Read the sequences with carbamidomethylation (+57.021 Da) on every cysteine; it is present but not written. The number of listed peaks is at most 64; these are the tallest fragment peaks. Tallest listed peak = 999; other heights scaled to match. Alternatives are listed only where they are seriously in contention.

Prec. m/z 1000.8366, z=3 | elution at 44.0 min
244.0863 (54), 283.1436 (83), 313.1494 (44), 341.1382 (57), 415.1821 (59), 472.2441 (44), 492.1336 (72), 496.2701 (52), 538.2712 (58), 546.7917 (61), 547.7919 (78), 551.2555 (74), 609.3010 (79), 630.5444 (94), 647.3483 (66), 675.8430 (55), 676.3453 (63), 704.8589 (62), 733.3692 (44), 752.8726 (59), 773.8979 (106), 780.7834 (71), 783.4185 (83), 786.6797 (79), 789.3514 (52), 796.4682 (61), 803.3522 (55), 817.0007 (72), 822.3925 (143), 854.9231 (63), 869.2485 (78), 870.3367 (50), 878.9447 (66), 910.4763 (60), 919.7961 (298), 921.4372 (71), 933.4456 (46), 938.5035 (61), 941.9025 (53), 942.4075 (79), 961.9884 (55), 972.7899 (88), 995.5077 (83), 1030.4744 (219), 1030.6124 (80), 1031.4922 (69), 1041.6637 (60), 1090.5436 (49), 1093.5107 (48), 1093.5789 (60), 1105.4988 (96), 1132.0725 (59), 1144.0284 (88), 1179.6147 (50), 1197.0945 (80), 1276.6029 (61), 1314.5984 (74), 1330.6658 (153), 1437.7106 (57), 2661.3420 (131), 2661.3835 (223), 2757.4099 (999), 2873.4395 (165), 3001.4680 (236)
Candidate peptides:
1. GADPPVADVSIESAQGVDLSPLSALDPSHR, probability 0.90
Modifications: none; Elemental formula: C128H206N36O47; Calculated mass: 2999.4836 Da; Error: +1.5 ppm; Share of listed intensity explained: 30%; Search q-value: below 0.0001; Protein's organism: Caulobacter vibrioides
Matched peaks:
244.0863 54 none
283.1436 83 none
313.1494 44 none
341.1382 57 none
415.1821 59 none
472.2441 44 none
492.1336 72 none
496.2701 52 y4
538.2712 58 y10-NH3²⁺
546.7917 61 y10²⁺
547.7919 78 none
551.2555 74 none
609.3010 79 none
630.5444 94 none
647.3483 66 none
675.8430 55 none
676.3453 63 none
704.8589 62 none
733.3692 44 none
752.8726 59 none
773.8979 106 y15-NH3²⁺
780.7834 71 none
783.4185 83 none
786.6797 79 none
789.3514 52 none
796.4682 61 none
803.3522 55 none
817.0007 72 none
822.3925 143 b9
854.9231 63 none
869.2485 78 none
870.3367 50 none
878.9447 66 none
910.4763 60 none
919.7961 298 none
921.4372 71 none
933.4456 46 none
938.5035 61 none
941.9025 53 none
942.4075 79 none
961.9884 55 none
972.7899 88 none
995.5077 83 y9
1030.4744 219 none
1030.6124 80 none
1031.4922 69 none
1041.6637 60 none
1090.5436 49 none
1093.5107 48 none
1093.5789 60 none
1105.4988 96 none
1132.0725 59 none
1144.0284 88 none
1179.6147 50 y11
1197.0945 80 y23²⁺
1276.6029 61 none
1314.5984 74 none
1330.6658 153 y26²⁺
1437.7106 57 b15
2661.3420 131 none
2661.3835 223 none
2757.4099 999 y27
2873.4395 165 none
3001.4680 236 none

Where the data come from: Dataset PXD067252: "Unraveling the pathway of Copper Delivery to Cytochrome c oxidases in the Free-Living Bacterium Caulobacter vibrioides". organism=Caulobacter vibrioides NA1000. Sample details: strain: NA1000; material: whole cells. Proteolysis: trypsin. Mass spectrometer: timsTOF Pro.